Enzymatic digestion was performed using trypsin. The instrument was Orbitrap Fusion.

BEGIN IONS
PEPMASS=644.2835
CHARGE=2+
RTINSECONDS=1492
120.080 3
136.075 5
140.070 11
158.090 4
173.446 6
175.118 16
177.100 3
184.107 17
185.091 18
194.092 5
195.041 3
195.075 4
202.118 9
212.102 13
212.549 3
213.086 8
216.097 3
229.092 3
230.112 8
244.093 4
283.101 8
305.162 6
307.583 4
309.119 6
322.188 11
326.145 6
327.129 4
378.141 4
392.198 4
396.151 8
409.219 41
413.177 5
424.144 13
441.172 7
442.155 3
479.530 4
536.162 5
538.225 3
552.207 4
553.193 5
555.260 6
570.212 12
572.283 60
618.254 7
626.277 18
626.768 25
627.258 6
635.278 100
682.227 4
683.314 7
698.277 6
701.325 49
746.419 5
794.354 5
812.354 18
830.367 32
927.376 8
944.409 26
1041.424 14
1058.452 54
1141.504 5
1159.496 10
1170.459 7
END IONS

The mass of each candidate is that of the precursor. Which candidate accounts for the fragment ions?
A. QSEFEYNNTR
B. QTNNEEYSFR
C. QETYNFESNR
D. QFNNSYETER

(B)

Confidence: confident, 99%
Annotated peaks:
imm. F: 120.080
imm. Y: 136.075
y1-NH3: 158.090
y1: 175.118
a2: 202.118
b2-H2O: 212.102
b2-NH3: 213.086
int. TN: 216.097
int. NN: 229.092
b2: 230.112
int. NE: 244.093
y2-NH3: 305.162
y2: 322.188
b3-H2O: 326.145
b3-NH3: 327.129
y3: 409.219
b4-NH3: 441.172
y4-NH3: 555.260
b5-NH3: 570.212
y4: 572.283
precursor-H2O(2+): 635.278
y5-H2O: 683.314
b6-H2O: 698.277
y5: 701.325
y6-H2O: 812.354
y6: 830.367
y7-NH3: 927.376
y7: 944.409
y8-NH3: 1041.424
y8: 1058.452
y9: 1159.496